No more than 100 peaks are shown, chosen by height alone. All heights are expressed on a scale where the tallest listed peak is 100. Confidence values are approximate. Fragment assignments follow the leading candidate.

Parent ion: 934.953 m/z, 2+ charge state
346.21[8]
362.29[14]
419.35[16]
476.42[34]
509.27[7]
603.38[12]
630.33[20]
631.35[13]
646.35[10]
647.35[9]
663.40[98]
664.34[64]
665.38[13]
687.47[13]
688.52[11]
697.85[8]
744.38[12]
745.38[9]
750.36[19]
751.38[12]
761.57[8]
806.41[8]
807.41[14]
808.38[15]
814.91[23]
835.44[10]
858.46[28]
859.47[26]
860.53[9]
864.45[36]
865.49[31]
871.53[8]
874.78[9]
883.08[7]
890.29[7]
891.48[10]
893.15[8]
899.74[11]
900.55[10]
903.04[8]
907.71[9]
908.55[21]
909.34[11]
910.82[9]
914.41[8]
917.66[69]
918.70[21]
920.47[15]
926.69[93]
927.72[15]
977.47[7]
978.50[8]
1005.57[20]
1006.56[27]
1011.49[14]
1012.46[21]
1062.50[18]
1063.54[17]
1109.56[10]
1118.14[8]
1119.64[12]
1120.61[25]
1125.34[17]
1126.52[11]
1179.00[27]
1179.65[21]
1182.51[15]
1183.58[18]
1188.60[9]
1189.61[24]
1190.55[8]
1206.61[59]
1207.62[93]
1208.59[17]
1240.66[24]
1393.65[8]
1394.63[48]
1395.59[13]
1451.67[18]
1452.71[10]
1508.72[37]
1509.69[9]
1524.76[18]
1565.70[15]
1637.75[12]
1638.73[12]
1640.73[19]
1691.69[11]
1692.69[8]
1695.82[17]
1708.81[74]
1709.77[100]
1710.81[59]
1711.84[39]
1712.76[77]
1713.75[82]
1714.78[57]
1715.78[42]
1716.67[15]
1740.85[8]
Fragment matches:
mz,ion
663.40,y7
1206.61,b12
864.45,y10
476.42,b3
858.46,b8
1189.61,b12-NH3
630.33,b5
1005.57,b9
750.36,y8
1062.50,b10
419.35,b2
1182.51,y13
362.29,b1
807.41,y9
1011.49,y11
687.47,b6
1119.64,b11
1638.73,b17 isotope
1637.75,b17
751.38,y8 isotope
744.38,b7
646.35,y7-NH3
1188.60,b12-H2O
346.21,y4
1190.55,b12-NH3 isotope
1393.65,y16
977.47,a9
509.27,y5
Peptide: [TMTpro]-GGGPGGGNFGGSPGYGGGR
Certainty: 99%
Modifications: a TMTpro tag on the N-terminus; Calculated mass: 1867.8886 Da; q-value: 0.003; From protein: Heterogeneous nuclear ribonucleoproteins A2/B1 (Hnrnpa2b1, A7VJC2); Species: Rattus norvegicus; Measured neutral mass: 1867.891 Da; Residues whose order the peaks leave open: P4-G5, P13-G14, G18-R19

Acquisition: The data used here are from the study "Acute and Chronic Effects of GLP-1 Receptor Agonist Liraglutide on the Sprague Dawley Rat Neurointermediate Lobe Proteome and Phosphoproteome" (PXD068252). The sample was obtained from Rattus norvegicus. Conditions of this sample: material: neurointermediate lobe of pituitary; strain: Sprague Dawley; fraction: 12. Cleavage enzyme: trypsin. MS/MS on Orbitrap Fusion Lumos, fragmentation by CID. Fragment masses are of low resolution, good to about 0.5 m/z.